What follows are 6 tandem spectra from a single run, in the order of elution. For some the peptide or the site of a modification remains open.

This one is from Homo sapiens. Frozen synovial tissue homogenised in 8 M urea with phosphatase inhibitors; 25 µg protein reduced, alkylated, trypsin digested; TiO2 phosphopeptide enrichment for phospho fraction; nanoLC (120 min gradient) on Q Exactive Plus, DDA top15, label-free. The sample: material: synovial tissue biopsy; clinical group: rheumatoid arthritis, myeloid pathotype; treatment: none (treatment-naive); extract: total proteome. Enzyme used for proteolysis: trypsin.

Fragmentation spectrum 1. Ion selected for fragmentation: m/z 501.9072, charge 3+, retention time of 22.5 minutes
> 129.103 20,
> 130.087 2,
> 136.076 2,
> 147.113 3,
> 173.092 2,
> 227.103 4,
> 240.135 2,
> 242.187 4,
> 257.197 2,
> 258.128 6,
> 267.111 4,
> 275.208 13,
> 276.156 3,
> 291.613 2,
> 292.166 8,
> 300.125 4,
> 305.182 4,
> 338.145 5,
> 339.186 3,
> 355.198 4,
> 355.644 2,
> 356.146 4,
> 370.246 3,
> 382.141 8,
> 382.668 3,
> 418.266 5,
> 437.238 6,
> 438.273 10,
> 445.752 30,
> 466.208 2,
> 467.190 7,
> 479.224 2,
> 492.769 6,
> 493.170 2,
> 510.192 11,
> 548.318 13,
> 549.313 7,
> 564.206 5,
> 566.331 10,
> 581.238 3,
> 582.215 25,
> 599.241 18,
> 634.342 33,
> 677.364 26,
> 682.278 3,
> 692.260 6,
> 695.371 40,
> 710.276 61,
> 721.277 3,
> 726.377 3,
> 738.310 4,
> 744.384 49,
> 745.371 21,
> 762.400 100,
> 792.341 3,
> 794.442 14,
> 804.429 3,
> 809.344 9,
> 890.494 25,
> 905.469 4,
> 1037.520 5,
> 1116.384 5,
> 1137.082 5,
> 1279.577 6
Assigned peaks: 147.113 = y1; 275.208 = y2; 438.273 = y3; 566.331 = y4; 695.371 = y5; 794.442 = y6; 1037.520 = y8; 338.145 = b3; 467.190 = b4; 582.215 = b5; 291.613 = b5++; 710.276 = b6; 355.644 = b6++; 809.344 = b7; 129.103 = y1-H2O; 130.087 = y1-NH3; 257.197 = y2-H2O; 548.318 = y4-H2O; 677.364 = y5-H2O; 339.186 = y5-H2O++; 905.469 = y7-NH3; 564.206 = b5-H2O; 692.260 = b6-H2O; 173.092 = a2; 682.278 = a6; 510.192 = int HEDQ; 136.076 = immonium Y
Candidate sequences:
1) AQ(+0.98)HEDQVEQYKK (0.95)
Precursor error: -0.2 ppm; Neutral mass: 1502.700 Da

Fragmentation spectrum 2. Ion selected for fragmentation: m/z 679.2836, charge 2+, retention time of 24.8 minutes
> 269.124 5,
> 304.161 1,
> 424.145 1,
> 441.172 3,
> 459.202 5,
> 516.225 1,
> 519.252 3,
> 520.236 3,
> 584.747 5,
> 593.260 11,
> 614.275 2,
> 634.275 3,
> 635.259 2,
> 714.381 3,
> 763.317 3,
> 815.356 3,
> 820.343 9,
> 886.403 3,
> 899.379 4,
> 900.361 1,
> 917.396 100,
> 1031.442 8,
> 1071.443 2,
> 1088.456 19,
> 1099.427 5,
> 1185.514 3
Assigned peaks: 304.161 = y2; 519.252 = y4; 634.275 = y5; 763.317 = y6; 820.343 = y7; 917.396 = y8; 459.202 = y8++; 1031.442 = y9; 516.225 = y9++; 1088.456 = y10; 1185.514 = y11; 593.260 = y11++; 441.172 = b5; 899.379 = y8-H2O; 900.361 = y8-NH3; 1071.443 = y10-NH3; 584.747 = y11-NH3++; 424.145 = b5-NH3; 269.124 = int PGN
Candidate sequences:
1) GDPGNPGQ(+0.98)DSQER (0.50)
2) GDPGNPGQDSQ(+0.98)ER (0.50)
Neutral mass: 1356.553 Da

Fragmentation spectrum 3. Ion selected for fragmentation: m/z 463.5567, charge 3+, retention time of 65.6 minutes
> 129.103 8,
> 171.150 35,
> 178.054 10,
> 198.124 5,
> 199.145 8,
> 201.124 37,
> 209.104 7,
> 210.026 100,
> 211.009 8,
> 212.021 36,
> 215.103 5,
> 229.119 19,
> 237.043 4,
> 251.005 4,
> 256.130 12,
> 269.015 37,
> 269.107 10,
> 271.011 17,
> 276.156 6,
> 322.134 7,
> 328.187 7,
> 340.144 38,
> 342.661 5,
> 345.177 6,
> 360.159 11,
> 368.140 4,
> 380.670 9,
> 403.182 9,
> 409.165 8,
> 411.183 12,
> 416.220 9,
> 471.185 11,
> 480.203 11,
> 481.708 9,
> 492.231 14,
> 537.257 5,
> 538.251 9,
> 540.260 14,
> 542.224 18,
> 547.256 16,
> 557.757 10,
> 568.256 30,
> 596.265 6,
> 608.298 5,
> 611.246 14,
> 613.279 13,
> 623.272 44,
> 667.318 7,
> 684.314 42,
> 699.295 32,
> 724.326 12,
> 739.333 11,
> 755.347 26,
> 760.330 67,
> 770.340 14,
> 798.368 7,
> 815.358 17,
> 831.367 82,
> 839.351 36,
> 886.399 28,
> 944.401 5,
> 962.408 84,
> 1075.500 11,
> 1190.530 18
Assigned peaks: 492.231 = y4; 623.272 = y5; 760.330 = y6; 380.670 = y6++; 831.367 = y7; 962.408 = y8; 481.708 = y8++; 1075.500 = y9; 538.251 = y9++; 1190.530 = y10; 199.145 = b2; 403.182 = y3-H2O; 944.401 = y8-H2O; 171.150 = a2; 328.187 = int VDL; 340.144 = int MAH; 345.177 = int ASK(+58.01); 360.159 = int DLM; 411.183 = int AHMA; 471.185 = int MAHM
Candidate sequences:
1) VVDLMAHMASK(+58.01)E (0.50)
2) other (0.50)
Neutral mass: 1387.648 Da

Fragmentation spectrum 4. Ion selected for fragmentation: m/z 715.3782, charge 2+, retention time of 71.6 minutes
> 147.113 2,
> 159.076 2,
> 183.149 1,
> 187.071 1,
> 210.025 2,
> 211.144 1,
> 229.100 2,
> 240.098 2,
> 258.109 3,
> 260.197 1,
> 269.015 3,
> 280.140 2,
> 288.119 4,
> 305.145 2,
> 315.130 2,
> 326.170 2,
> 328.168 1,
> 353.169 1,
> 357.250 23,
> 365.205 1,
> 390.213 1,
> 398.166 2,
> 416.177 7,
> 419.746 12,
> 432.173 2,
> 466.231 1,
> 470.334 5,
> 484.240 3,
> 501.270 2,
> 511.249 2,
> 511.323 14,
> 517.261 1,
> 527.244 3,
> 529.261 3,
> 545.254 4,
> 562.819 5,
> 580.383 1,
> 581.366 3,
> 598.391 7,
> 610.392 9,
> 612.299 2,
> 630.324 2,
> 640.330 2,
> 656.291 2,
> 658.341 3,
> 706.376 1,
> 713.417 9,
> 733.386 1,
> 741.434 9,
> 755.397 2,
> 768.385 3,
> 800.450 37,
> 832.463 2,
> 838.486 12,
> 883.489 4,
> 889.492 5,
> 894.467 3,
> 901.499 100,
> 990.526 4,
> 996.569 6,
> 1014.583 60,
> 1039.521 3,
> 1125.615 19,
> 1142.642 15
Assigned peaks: 147.113 = y1; 260.197 = y2; 357.250 = y3; 470.334 = y4; 598.391 = y5; 713.417 = y6; 800.450 = y7; 901.499 = y8; 1014.583 = y9; 1142.642 = y10; 159.076 = b2; 288.119 = b3; 416.177 = b4; 529.261 = b5; 581.366 = y5-NH3; 883.489 = y8-H2O; 996.569 = y9-H2O; 1125.615 = y10-NH3; 562.819 = y10-H2O++; 398.166 = b4-H2O; 511.249 = b5-H2O; 612.299 = b6-H2O; 501.270 = a5; 706.376 = precursor-H2O++; 183.149 = int LP-CO; 187.071 = int GQ(+0.98); 211.144 = int LP; 258.109 = int Q(+0.98)Q; 315.130 = int GQ(+0.98)Q; 432.173 = int TSDQ
Candidate sequences:
1) TGQ(+0.98)QLTSDQLPIK (0.99)
Precursor error: -2.9 ppm; Neutral mass: 1428.742 Da

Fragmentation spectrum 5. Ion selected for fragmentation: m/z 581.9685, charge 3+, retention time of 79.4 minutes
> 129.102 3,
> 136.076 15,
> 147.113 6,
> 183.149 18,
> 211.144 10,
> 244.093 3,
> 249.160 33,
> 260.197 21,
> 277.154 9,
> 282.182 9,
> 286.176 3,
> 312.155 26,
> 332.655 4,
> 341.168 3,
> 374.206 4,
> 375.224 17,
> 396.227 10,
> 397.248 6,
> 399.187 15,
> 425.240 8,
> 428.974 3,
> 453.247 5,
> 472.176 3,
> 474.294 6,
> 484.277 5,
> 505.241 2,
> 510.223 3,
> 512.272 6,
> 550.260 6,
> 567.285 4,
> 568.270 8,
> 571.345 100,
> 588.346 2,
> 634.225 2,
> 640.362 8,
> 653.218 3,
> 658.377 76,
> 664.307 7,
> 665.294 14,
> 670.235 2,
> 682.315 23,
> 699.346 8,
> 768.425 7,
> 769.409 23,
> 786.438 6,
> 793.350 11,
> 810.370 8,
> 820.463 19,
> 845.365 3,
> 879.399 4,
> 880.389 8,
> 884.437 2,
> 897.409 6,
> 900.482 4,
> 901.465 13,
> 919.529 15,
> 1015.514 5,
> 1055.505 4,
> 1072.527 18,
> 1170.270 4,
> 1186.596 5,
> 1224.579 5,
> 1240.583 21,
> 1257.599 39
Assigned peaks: 147.113 = y1; 260.197 = y2; 375.224 = y3; 474.294 = y4; 571.345 = y5; 286.176 = y5++; 658.377 = y6; 786.438 = y7; 901.465 = y8; 1015.514 = y9; 1072.527 = y10; 1257.599 = y12; 277.154 = b2; 374.206 = b3; 129.102 = y1-H2O; 640.362 = y6-H2O; 768.425 = y7-H2O; 769.409 = y7-NH3; 884.437 = y8-NH3; 1055.505 = y10-NH3; 1240.583 = y12-NH3; 249.160 = a2; 183.149 = int PI-CO; 211.144 = int PI; 244.093 = int N(+0.98)Q; 282.182 = int PIA; 312.155 = int PVD; 396.227 = int PIAN; 399.187 = int SPVD; 425.240 = int PVDI; 453.247 = int PIANG; 567.285 = int PIANGN; 136.076 = immonium Y
Candidate sequences:
1) LYPIANGNN(+0.98)QSPVDIK (0.90)
2) LYPIANGN(+0.98)NQSPVDIK (0.10)
Precursor error: -0.1 ppm; Neutral mass: 1742.884 Da

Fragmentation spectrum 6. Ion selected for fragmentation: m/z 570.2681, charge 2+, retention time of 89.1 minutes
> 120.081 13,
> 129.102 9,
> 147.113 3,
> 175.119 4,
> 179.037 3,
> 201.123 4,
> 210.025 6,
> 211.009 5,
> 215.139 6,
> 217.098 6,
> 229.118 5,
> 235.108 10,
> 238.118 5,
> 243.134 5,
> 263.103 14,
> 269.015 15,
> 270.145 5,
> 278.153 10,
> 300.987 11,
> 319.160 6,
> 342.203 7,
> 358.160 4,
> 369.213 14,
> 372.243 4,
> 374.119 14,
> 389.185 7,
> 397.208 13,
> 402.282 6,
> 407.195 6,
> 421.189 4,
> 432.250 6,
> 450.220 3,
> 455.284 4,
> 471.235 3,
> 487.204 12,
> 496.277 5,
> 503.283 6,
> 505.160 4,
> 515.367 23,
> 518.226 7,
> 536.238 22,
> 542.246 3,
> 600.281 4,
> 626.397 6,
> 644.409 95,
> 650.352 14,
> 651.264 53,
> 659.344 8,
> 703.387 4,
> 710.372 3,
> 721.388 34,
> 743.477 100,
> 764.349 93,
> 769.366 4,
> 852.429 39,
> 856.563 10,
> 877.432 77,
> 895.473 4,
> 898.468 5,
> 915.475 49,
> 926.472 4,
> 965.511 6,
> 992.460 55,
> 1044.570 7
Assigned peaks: 147.113 = y1; 278.153 = y2; 407.195 = y3; 536.238 = y4; 651.264 = y5; 764.349 = y6; 877.432 = y7; 992.460 = y8; 263.103 = b2; 129.102 = y1-H2O; 389.185 = y3-H2O; 518.226 = y4-H2O; 235.108 = a2; 342.203 = int DIL; 358.160 = int LDQ(+0.98); 374.119 = int DQ(+0.98)E; 487.204 = int LDQ(+0.98)E; 505.160 = int DQ(+0.98)EM; 120.081 = immonium F
Candidate sequences:
1) FDILDQ(+0.98)EMK (0.99)
Precursor error: +0.0 ppm; Neutral mass: 1138.522 Da